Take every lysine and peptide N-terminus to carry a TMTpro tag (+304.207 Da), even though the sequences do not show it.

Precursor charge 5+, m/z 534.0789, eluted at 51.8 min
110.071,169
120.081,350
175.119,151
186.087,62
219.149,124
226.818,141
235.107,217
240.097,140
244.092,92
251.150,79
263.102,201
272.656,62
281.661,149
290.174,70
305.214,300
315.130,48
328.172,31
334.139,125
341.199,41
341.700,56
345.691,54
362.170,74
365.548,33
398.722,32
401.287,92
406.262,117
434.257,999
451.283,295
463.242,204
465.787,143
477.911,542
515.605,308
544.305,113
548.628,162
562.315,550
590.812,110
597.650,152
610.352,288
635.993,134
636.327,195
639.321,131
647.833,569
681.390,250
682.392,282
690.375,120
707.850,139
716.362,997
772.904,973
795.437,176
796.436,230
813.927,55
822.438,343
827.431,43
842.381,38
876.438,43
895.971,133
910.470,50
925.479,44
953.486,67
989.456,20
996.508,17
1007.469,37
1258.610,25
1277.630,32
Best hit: EQQADFVLHNNRDEQHLLR (very high)
Chemical formula: C108[13C]7H181N35[15N]2O36; Calculated monoisotopic mass: 2665.3645 Da; Mass error: -2.4 ppm; Explained intensity: 74%; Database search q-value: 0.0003; Source protein: Dephospho-CoA kinase (coaE, Q6MIK8); Organism: Bdellovibrio bacteriovorus; Precursor neutral mass: 2665.358 Da
Peak identities: 175.119 -> y1, 401.287 -> y3, 910.470 -> y7, 590.812 -> y9^2, 647.833 -> y10^2, 716.362 -> y11^2, 477.911 -> y11^3, 772.904 -> y12^2, 515.605 -> y12^3, 822.438 -> y13^2, 548.628 -> y13^3, 895.971 -> y14^2, 597.650 -> y14^3, 953.486 -> y15^2, 635.993 -> y15^3, 434.257 -> b1, 562.315 -> b2, 690.375 -> b3, 876.438 -> b5, 1277.630 -> y10-NH3, 639.321 -> y10-NH3^2, 707.850 -> y11-NH3^2, 813.927 -> y13-NH3^2, 544.305 -> b2-H2O, 406.262 -> a1, 235.107 -> internal DF-CO, 251.150 -> internal LH, 263.102 -> internal DF, 315.130 -> internal QAD, 334.139 -> internal ADF, 362.170 -> internal DFV, 110.071 -> imm H, 120.081 -> imm F, 305.214 -> tag ion, 636.327 -> y15^3 iso1

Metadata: The sample analysed here came from Bdellovibrio bacteriovorus HD100. The sample: strain: HD100 and K-12 MG1655; material: cell pellet; genotype: wild type; medium: Ca/HEPES buffer. Peptides were generated by digestion with trypsin. Instrument = Orbitrap Fusion Lumos.